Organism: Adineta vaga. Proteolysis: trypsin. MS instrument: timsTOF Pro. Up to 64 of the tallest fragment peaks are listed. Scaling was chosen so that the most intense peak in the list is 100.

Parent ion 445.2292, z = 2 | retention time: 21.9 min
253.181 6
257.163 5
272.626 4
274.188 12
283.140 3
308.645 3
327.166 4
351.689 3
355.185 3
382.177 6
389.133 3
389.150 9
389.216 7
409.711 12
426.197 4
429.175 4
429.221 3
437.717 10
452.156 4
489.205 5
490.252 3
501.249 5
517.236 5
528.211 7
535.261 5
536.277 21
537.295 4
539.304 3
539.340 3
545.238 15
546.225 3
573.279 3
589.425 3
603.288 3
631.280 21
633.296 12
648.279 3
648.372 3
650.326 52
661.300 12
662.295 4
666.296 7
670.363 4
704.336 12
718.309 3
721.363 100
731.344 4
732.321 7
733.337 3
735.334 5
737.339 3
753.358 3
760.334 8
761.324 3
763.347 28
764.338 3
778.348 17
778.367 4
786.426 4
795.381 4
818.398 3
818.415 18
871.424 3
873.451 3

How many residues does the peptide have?
8 residues long.

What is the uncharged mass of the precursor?
A neutral mass of 888.444 Da follows from (m/z − 1.00728) × 2.

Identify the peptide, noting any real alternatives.
APANFDVR
Estimated probability: 0.99

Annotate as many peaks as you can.
257.163	y2-17
274.188	y2
283.140	internal PAN
389.216	y3
409.711	y7^2
501.249	b5
536.277	y4
545.238	internal PANFD
633.296	y5-17
650.326	y5
704.336	y6-17
721.363	y6
818.415	y7